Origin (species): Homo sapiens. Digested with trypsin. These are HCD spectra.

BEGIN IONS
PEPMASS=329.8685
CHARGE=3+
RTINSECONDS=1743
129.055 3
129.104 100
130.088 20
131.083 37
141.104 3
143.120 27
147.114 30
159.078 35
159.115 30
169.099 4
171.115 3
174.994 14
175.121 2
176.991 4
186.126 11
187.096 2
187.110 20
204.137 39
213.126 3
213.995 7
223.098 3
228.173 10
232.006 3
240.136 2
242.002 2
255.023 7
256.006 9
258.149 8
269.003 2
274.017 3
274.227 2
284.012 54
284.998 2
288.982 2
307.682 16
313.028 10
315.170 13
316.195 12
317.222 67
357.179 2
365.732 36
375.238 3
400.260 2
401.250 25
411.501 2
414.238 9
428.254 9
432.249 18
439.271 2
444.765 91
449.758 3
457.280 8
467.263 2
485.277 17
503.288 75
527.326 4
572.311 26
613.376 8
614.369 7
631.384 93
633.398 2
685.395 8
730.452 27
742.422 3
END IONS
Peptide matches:
#1 VSAVKADLGK (confidence 99%)
Modified residues: none | Chemical formula: C43H78N12O14 | Theoretical neutral mass: 986.5760 Da | Mass error: +7.7 ppm | Explained intensity: 81% | Backbone bonds with an ion: 9 of 9 | Stretches of unproven order: none
Matched peaks: 129.104 = y1-H2O+ | 130.088 = y1-NH3+ | 131.083 = internal SA-CO | 143.120 = internal AV-CO | 147.114 = y1+ | 159.078 = internal SA | 159.115 = y3++ | 169.099 = b2-H2O+ | 171.115 = internal AV | 186.126 = y2-H2O+ | 187.110 = b2+ | 204.137 = y2+ | 228.173 = internal VK | 240.136 = b3-H2O+ | 258.149 = b3+ | 307.682 = y6-NH3++ | 315.170 = internal KAD | 316.195 = y6++ | 317.222 = y3+ | 357.179 = internal ADLG | 365.732 = y7++ | 401.250 = y8++ | 414.238 = y4-H2O+ | 428.254 = internal KADL | 432.249 = y4+ | 444.765 = y9++ | 485.277 = y5-H2O+ | 503.288 = y5+ | 613.376 = y6-H2O+ | 631.384 = y6+ | 730.452 = y7+